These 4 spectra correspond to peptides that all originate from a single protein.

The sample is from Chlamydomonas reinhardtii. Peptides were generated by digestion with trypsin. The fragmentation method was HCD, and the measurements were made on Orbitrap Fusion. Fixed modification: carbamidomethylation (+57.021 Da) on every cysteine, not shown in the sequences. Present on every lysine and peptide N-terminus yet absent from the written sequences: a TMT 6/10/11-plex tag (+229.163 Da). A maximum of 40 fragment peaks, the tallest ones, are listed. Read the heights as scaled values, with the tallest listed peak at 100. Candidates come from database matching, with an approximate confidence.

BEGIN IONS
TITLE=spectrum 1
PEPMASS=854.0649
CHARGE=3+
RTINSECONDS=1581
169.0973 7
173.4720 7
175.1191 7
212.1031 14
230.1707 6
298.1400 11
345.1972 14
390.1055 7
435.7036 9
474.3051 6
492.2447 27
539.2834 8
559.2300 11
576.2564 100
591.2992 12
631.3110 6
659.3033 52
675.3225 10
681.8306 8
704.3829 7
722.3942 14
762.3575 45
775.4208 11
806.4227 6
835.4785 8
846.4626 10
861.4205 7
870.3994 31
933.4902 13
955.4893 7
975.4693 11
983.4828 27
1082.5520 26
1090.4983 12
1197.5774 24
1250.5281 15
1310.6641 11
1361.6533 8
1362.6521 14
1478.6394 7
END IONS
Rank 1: N[Deamidated]GPCPNLVDLCDNVSVPGSCR
Confidence: 99%
Labelled peaks:
175.12 → y1
212.10 → int PN
230.17 → tag ion
345.20 → b1
390.11 → int CDN
539.28 → int PNLVD
559.23 → y5-NH3
576.26 → y5
631.31 → a4
659.30 → b4
675.32 → y6
762.36 → y7
861.42 → y8
870.40 → b6
955.49 → a7
975.47 → y9
983.48 → b7
1082.55 → b8
1090.50 → y10
1197.58 → b9
1250.53 → y11
1310.66 → b10
1478.64 → y13

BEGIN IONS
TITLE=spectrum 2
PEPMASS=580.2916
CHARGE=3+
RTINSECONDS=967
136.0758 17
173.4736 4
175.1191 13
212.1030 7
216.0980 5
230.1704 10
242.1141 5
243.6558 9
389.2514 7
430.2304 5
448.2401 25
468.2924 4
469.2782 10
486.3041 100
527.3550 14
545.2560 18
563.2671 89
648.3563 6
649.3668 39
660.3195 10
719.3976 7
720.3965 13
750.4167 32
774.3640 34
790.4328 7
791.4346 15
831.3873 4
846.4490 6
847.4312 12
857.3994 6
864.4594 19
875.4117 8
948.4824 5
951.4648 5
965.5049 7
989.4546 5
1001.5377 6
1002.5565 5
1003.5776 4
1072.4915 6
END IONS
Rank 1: W[Dioxidation]DPNTNTYPTLR
Confidence: 90%
Labelled peaks:
136.08 → imm. Y
175.12 → y1
212.10 → int PN
216.10 → int NT
230.17 → tag ion
243.66 → y4++
389.25 → y3
448.24 → b1
468.29 → y4-H2O
469.28 → y4-NH3
486.30 → y4
545.26 → b2-H2O
563.27 → b2
649.37 → y5
660.32 → b3
750.42 → y6
774.36 → b4
846.45 → y7-H2O
847.43 → y7-NH3
857.40 → b5-H2O
864.46 → y7
875.41 → b5
948.48 → y8-NH3
965.50 → y8
989.45 → b6
1072.49 → b7-H2O

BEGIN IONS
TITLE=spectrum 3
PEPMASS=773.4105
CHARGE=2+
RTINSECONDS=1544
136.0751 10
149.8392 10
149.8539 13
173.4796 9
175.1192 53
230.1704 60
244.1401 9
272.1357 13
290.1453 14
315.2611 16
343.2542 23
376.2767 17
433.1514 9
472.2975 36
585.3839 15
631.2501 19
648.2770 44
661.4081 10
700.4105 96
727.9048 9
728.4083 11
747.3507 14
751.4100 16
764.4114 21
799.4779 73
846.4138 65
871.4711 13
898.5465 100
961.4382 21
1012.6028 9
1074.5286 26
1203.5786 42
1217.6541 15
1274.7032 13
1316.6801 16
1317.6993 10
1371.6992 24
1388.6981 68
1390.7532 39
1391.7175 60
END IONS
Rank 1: LELDVVPTCN[Deamidated]R
Confidence: 99%
Labelled peaks:
175.12 → y1
230.17 → tag ion
272.14 → y2-H2O
290.15 → y2
315.26 → a1
343.25 → b1
433.15 → y3-NH3
472.30 → b2
585.38 → b3
631.25 → y5-NH3
648.28 → y5
700.41 → b4
747.35 → y6
764.41 → prec-H2O++
799.48 → b5
846.41 → y7
898.55 → b6
961.44 → y8
1074.53 → y9
1203.58 → y10
1371.70 → b10

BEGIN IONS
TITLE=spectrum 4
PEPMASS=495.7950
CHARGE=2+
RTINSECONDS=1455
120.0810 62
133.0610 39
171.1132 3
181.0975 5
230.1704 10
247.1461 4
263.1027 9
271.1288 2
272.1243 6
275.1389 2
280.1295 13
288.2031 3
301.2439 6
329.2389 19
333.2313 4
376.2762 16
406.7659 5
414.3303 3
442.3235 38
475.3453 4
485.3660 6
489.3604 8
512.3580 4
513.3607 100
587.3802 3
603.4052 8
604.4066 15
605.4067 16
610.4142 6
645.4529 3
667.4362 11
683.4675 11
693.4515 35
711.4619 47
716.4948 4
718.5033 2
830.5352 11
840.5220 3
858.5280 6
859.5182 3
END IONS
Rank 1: VLAPTFN
Confidence: 99%
Labelled peaks:
120.08 → imm. F
133.06 → y1
230.17 → tag ion
263.10 → y2-NH3
280.13 → y2
301.24 → a1
329.24 → b1
414.33 → a2
442.32 → b2
485.37 → a3
513.36 → b3
610.41 → b4
683.47 → a5
693.45 → b5-H2O
711.46 → b5
830.54 → a6
840.52 → b6-H2O
858.53 → b6

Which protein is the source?
Pherophorin domain-containing protein (CHLRE_17g710300v5, A0A2K3CPL3).

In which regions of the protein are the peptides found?
LELDVVPTCNR (113-123), VLAPTFN (135-141), NGPCPNLVDLCDNVSVPGSCR (176-196), WDPNTNTYPTLR (359-370).

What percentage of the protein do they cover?
They cover 51 of 763 residues (7%).